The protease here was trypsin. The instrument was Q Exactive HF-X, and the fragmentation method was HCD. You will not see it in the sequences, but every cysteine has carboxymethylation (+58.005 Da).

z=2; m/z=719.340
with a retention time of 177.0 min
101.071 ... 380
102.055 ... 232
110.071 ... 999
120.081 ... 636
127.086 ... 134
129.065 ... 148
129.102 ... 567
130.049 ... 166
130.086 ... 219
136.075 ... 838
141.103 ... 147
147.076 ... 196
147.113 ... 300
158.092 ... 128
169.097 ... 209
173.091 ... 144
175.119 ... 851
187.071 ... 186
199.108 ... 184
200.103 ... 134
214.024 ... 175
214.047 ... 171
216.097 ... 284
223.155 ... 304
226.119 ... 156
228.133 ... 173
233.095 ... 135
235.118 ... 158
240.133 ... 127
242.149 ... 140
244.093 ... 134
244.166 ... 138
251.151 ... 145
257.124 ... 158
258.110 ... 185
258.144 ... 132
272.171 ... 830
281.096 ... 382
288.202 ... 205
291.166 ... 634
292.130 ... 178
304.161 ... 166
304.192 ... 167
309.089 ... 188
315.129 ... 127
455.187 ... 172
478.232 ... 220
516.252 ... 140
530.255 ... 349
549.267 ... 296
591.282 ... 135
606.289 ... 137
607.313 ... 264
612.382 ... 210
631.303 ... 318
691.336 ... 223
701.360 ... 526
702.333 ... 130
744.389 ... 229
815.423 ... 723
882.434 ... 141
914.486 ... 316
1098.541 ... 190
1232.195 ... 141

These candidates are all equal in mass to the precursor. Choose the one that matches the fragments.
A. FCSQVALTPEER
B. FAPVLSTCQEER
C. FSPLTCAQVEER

A, which is FCSQVALTPEER. b and y ions matched: 8 for A, 2 for B and 2 for C.

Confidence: 0.99
Peak assignments: y1 at 175.12, y2 at 304.16, y4 at 530.26, y5 at 631.30, y6 at 744.39, y7 at 815.42, y8 at 914.49, b2 at 309.09, y1-NH3 at 158.09, a2 at 281.10, imm. Q at 101.07, imm. E at 102.06, imm. F at 120.08